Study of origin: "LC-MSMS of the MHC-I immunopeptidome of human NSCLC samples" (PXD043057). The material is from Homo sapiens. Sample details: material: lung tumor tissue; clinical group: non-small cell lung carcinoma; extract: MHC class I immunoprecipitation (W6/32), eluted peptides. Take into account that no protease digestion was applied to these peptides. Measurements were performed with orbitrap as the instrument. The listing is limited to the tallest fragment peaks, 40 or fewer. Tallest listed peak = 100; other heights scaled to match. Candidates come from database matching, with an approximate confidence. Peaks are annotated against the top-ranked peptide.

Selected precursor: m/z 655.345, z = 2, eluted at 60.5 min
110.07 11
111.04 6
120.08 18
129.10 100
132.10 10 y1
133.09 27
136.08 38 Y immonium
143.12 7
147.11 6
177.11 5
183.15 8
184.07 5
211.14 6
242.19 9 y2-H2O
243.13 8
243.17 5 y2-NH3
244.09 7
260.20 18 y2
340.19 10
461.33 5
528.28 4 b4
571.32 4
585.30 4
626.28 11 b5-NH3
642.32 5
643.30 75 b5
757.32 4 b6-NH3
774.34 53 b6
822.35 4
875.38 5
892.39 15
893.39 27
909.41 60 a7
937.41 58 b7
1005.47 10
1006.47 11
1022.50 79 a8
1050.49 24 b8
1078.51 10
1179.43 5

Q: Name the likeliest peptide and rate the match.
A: RELEDMYLKL
Match probability: 0.99